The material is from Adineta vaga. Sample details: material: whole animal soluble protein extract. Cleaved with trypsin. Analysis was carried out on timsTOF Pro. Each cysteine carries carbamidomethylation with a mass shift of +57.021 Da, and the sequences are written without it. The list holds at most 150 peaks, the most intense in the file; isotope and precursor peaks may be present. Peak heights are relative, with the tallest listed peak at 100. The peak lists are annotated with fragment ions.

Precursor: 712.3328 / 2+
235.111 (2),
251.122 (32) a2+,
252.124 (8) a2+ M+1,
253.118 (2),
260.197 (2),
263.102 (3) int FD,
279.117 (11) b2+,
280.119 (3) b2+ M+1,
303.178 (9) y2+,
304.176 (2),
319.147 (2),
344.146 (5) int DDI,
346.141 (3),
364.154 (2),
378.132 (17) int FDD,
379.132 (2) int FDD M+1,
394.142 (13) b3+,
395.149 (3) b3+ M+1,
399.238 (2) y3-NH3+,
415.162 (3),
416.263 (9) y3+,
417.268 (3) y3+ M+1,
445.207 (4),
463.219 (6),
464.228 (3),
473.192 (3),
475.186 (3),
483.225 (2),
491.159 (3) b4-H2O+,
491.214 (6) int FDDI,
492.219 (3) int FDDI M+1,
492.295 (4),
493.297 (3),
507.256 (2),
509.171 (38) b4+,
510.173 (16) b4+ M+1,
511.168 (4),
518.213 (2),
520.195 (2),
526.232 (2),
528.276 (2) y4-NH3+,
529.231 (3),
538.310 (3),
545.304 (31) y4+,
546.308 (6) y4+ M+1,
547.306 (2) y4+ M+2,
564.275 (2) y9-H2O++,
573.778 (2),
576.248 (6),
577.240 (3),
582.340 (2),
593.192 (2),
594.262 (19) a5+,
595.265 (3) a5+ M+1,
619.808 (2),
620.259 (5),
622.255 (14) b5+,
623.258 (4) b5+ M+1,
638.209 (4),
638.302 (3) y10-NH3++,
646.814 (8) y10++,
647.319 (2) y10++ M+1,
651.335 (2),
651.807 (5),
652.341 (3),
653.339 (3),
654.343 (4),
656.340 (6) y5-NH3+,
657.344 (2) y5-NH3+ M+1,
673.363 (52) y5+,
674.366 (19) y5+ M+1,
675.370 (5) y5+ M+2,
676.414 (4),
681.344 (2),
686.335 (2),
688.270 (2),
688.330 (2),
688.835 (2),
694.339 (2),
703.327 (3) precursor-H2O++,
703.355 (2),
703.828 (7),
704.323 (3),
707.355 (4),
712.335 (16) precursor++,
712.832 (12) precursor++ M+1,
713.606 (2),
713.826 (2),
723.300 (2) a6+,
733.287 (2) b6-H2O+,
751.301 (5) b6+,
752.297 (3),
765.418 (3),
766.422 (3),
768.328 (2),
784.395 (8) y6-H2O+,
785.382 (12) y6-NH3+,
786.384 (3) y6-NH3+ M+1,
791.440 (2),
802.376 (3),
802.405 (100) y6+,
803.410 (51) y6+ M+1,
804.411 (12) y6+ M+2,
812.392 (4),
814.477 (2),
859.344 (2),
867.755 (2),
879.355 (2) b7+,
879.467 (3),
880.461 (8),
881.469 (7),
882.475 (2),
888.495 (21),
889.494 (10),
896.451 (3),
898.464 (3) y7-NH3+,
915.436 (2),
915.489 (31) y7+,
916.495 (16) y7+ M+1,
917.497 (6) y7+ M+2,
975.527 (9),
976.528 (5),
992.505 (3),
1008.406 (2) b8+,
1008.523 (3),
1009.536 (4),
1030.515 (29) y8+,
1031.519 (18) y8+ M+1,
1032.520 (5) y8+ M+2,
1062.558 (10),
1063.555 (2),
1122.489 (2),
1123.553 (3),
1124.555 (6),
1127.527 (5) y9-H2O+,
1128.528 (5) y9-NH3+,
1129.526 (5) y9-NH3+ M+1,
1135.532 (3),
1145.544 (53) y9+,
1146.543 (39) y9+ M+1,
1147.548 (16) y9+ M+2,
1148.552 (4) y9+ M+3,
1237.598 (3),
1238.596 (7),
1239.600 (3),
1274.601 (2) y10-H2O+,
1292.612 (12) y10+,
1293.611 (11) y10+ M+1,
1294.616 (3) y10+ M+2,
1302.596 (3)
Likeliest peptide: MFDDIEQEIQR
Confidence: confident, 99%
Elemental formula: C60H94N16O22S
Precursor error: +4.3 ppm
Cleavages seen: 9 of 10
Measured neutral mass: 1422.651 Da